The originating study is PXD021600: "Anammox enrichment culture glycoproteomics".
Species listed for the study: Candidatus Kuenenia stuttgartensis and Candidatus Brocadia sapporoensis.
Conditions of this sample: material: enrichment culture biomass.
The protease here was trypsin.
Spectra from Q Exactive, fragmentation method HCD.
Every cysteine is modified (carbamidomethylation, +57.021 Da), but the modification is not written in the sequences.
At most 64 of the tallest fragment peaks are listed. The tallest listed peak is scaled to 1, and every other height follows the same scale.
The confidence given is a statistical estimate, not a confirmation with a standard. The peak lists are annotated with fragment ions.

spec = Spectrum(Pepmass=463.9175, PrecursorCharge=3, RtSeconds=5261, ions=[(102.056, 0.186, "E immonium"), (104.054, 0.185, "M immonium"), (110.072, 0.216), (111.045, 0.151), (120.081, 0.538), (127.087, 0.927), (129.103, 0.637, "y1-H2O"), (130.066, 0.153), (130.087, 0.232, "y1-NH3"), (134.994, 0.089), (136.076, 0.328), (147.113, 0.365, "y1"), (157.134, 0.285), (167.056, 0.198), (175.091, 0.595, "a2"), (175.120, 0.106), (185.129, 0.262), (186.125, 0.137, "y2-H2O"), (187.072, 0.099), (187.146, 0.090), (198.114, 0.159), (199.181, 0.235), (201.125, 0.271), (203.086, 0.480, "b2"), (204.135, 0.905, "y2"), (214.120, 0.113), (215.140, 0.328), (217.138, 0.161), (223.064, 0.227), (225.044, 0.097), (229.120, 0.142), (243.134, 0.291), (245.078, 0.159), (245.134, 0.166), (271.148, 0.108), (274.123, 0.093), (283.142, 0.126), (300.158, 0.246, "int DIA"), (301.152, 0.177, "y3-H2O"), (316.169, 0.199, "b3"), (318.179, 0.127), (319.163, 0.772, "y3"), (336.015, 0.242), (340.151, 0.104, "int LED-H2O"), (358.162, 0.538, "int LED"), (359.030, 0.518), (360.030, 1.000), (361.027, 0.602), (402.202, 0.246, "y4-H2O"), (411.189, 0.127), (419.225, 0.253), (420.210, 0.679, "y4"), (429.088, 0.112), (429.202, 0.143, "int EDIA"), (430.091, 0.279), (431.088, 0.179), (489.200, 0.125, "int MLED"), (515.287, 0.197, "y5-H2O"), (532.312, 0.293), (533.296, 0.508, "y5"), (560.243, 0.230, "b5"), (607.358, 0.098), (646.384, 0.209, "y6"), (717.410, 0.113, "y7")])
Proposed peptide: AMLEDIAILTN(+0.98)GK (95%)
Chemical formula: C60H104N14O21S
Precursor error: +6.1 ppm
Share of listed intensity explained: 45%
Bonds covered: 10 of 12
Species: Kuenenia stuttgartiensis
Neutral mass: 1388.731 Da
Residues the ladder does not order: A1-M2, E4-D5